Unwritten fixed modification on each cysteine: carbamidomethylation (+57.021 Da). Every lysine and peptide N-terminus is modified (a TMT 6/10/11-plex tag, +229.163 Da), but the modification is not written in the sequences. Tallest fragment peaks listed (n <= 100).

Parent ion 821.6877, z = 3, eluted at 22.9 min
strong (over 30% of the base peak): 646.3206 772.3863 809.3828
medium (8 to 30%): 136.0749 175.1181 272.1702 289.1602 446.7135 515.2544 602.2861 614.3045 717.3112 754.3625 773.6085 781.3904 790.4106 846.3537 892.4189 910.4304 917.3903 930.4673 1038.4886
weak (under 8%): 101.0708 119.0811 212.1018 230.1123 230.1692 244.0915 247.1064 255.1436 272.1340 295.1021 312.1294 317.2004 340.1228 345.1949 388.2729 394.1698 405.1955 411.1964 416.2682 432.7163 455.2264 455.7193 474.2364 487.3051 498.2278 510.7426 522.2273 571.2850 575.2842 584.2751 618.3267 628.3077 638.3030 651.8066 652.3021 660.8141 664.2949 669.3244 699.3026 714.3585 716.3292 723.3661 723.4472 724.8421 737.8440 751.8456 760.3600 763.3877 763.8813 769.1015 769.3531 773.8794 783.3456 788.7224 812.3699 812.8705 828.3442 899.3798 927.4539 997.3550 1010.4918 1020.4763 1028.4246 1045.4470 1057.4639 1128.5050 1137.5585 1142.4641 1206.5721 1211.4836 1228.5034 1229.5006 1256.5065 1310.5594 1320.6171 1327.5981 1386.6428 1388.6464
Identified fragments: y1 at 175.1181; y2 at 289.1602; y4 at 515.2544; y5 at 602.2861; y6 at 717.3112; y7 at 846.3537; y8 at 917.3903; y9 at 1045.4470; b1 at 345.1949; b2 at 474.2364; b3 at 575.2842; b4 at 646.3206; b5 at 809.3828; b6 at 910.4304; b7 at 1038.4886; b8 at 1137.5585; y2-NH3 at 272.1340; y4-NH3 at 498.2278; y5-H2O at 584.2751; y6-H2O at 699.3026; y7-H2O at 828.3442; y8-H2O at 899.3798; y9-NH3 at 1028.4246; y10-NH3 at 1142.4641; y11-H3PO4 at 1228.5034; y12-H3PO4++ at 664.2949; b4-H2O at 628.3077; b6-H2O at 892.4189; b7-H2O at 1020.4763; b9-H3PO4 at 1206.5721; b10-H3PO4 at 1320.6171; a1 at 317.2004; a4 at 618.3267; a5 at 781.3904; a7 at 1010.4918; internal TQ-H2O at 212.1018; internal TQ at 230.1123; internal EN at 244.0915; imm Q at 101.0708; imm Y at 136.0749; intact tag at 230.1692; y11-H3PO4 iso1 at 1229.5006
First choice: DETAYTQVS[+79.9663]NQAEDSPENR (prob. 0.99)
PTMs: phosphorylation on S9; Chemical formula: C94[13C]4H153N27[15N]O44P; Organism: Danio rerio; Neutral mass: 2462.041 Da; Residues whose order the peaks leave open: S9-N10, P16-E17

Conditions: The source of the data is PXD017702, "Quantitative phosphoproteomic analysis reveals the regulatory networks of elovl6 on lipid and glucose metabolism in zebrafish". This sample is of Danio rerio origin. Sample details: material: liver; extract: IMAC phosphopeptide enrichment; tmt mix: wild type and elovl6 knockout livers. Proteins were subjected to digestion with trypsin. Instrument: Q Exactive Plus; fragmentation: HCD.